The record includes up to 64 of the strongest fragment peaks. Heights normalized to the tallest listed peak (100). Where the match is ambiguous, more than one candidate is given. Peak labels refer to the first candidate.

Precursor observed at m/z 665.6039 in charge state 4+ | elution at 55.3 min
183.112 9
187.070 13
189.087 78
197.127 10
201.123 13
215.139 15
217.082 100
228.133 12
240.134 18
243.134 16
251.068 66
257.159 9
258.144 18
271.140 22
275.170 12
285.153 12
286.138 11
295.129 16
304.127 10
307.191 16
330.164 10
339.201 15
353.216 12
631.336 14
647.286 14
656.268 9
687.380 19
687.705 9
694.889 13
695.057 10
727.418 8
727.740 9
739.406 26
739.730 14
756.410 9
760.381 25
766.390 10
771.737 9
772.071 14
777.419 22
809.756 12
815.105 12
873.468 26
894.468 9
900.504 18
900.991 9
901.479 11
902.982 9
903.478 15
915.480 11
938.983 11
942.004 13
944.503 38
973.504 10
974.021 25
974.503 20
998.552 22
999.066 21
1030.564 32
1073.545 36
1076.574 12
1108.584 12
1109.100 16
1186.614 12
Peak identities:
189.087 a2
197.127 int. TL-H2O
215.139 int. TL
217.082 b2
228.133 int. LN
243.134 int. EL
257.159 y2-H2O
258.144 y2-NH3
271.140 int. NGV
275.170 y2
285.153 int. LNG
330.164 b3
631.336 y5
687.380 y17^3
739.406 y19^3
760.381 y6
777.419 y20^3
815.105 y21^3
873.468 y7
900.504 y15^2
942.004 b17-NH3^2
944.503 y8
974.021 y16^2
998.552 y17-CH4SO^2
1030.564 y17^2
1073.545 y9
1108.584 y19^2
1186.614 y10
First choice: SELNGVIM(+15.99)TLRDKIEALENELQK 0.99
Modifications: oxidation on M8 | Molecular formula: C113H195N31O40S | Precursor error: -1.3 ppm | Matched intensity: 58% | Neutral mass: 2658.386 Da

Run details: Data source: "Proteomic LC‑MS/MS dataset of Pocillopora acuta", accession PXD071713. Sample source (organism): Pocillopora acuta. Conditions of this sample: material: whole larvae (pool of 10); time: planula larva. Protease used: trypsin. Spectra from Q Exactive HF, fragmentation method HCD.